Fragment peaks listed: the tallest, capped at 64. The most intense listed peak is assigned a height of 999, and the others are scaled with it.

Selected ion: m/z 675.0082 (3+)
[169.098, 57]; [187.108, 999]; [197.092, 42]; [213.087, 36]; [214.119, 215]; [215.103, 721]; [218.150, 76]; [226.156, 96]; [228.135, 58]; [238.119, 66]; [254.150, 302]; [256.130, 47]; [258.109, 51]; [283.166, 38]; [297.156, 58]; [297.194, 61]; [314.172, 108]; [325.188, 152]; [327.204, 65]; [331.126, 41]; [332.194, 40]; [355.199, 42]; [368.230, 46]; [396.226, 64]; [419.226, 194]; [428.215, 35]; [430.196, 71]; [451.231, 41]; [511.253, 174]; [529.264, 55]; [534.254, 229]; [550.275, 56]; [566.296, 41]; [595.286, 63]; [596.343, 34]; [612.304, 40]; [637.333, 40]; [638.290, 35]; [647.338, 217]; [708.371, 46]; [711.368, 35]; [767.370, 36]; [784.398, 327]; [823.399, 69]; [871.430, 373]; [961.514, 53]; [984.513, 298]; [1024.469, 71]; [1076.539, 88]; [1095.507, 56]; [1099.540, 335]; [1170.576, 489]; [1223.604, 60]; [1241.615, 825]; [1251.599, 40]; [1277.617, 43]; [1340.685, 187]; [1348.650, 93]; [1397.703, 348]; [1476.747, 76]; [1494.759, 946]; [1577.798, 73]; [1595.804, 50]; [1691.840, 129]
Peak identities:
  218.15 y2
  332.19 y3
  419.23 y4
  534.25 y5
  647.34 y6
  784.40 y7
  871.43 y8
  984.51 y9
  1099.54 y10
  550.28 y10++
  1170.58 y11
  1241.62 y12
  1340.69 y13
  1397.70 y14
  1494.76 y15
  1595.80 y16
  215.10 b2
  314.17 b3
  428.22 b4
  529.26 b5
  1691.84 b17
  767.37 y7-NH3
  1223.60 y12-H2O
  612.30 y12-H2O++
  1476.75 y15-H2O
  1577.80 y16-H2O
  197.09 b2-H2O
  511.25 b5-H2O
  187.11 a2
  214.12 int VN
  228.14 int GVA
  238.12 int TPG-H2O
  254.15 int PGV
  256.13 int TPG
  258.11 int AAD
  325.19 int PGVA
  355.20 int TPGV
  396.23 int PGVAA
  430.20 int IDSN
Candidate: DVVNTPGVAADLSHIDSNAK, 99%
Chemical formula: C85H139N25O32
Precursor mass error: +0.5 ppm
Matched intensity: 86%
Backbone bonds with an ion: 17 of 19
Protein: Malate dehydrogenase, mitochondrial (mdh-2, O02640)
Termini: one end was not made by the enzyme
Residues the ladder does not order: D1-V2, A19-K20

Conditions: Derived from Caenorhabditis elegans. Sample conditions: strain: syp-4::ha(ie29); gfp::cosa-1(meIs8); genotype: HA-tagged SYP-4, GFP-tagged COSA-1; material: meiotic nuclei from germline; time: young adult (48 hours after L1); medium: peptone-enriched nematode growth medium with E. coli OP50; treatment: bait: anti-HA antibody (SYP-4::HA); extract: anti-HA immunoprecipitation, in-gel digestion. Protein cleavage by chymotrypsin.